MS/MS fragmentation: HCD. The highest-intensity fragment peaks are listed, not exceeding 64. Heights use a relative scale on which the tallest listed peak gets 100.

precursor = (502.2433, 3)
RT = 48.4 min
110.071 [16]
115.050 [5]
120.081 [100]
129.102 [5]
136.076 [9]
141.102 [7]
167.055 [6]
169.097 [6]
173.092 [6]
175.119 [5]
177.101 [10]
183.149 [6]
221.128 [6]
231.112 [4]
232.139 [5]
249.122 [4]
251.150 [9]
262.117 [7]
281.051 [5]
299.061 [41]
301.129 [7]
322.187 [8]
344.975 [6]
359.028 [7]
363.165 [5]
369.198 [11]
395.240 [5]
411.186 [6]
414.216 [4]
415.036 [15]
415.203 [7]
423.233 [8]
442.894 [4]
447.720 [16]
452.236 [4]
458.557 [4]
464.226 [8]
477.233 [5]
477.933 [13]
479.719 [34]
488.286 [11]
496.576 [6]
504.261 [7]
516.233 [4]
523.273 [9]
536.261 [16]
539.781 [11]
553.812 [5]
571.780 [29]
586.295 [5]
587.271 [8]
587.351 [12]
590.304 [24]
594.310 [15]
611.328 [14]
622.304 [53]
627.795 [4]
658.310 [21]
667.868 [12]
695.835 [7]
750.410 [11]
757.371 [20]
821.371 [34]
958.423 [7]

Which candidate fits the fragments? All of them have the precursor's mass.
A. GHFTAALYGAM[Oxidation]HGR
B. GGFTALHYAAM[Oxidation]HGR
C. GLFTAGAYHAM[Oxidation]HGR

Answer: B, GGFTALHYAAM[Oxidation]HGR. Looking at matched b and y ions, we get 5 for A, 17 for B and 7 for C.

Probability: 0.99
Fragment assignments: immonium F 120.081, y11(2+) 622.304, y7 821.371, y8(2+) 479.719, y10(2+) 571.780, y11-CH4SO(2+) 590.304, y6 658.310, y7-CH4SO 757.371, y8-CH4SO(2+) 447.720, immonium H 110.071, y9(2+) 536.261, y6-CH4SO 594.310, y3 369.198, y10-CH4SO(2+) 539.781, internal LH 251.150, immonium Y 136.076, y5-CH4SO 523.273, y5 587.271, internal TALH 423.233, internal ALH 322.187, y12(3+) 464.226, internal HY 301.129, y12(2+) 695.835, y8 958.423, b3 262.117, y9-CH4SO(2+) 504.261, b8-H2O(2+) 415.203, y7(2+) 411.186, internal FT-CO 221.128, internal TA 173.092, y1 175.119, b2 115.050, b4 363.165, y2 232.139, y4 516.233, internal FT 249.122, y4-CH4SO 452.236, internal LHY 414.216, internal FT-H2O 231.112